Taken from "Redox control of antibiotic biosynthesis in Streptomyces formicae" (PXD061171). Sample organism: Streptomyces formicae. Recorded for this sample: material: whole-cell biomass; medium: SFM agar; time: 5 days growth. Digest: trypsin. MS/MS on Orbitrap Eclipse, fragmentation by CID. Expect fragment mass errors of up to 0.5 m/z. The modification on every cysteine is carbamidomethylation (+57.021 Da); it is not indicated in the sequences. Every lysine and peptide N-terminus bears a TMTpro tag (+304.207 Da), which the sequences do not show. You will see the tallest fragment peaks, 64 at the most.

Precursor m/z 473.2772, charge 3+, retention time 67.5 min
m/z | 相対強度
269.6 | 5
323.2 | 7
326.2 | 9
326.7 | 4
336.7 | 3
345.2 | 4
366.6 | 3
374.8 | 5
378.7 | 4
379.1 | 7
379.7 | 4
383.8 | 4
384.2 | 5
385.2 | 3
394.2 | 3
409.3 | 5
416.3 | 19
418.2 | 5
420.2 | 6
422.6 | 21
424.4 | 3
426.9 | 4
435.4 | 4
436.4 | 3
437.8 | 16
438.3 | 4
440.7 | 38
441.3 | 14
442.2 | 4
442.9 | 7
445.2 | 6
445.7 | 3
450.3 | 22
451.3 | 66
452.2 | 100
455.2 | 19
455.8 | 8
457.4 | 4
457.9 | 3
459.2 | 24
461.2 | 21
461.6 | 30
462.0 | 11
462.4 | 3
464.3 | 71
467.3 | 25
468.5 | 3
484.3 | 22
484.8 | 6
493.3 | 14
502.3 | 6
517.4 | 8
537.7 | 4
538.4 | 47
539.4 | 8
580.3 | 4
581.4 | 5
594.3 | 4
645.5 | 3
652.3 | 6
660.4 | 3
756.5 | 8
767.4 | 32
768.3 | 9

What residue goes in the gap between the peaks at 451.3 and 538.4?
The gap equals 87.1 and corresponds to serine (S), which has a residue mass of 87.0.

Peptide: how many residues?
Its length is 7 residues.

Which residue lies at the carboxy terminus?
Lysine, symbol K.

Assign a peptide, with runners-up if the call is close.
EFADLSK
Certainty: confident
Close rivals: none found

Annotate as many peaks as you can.
326.2,y3²⁺
440.7,b5²⁺
451.3,y1
467.3,precursor-H2O³⁺
538.4,y2
539.4,y2 M+1
581.4,b2
652.3,b3
767.4,b4
768.3,b4 M+1

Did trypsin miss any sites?
There are none.

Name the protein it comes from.
Putative sugar transporter sugar binding protein (KY5_5359, A0A291QFS3), residues 238 to 244.

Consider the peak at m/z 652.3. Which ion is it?
The peak at m/z 652.3 comes from b3, that is, the first 3 residues (EFA), charge 1+.

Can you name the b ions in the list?
b2, b3, b4 and b5.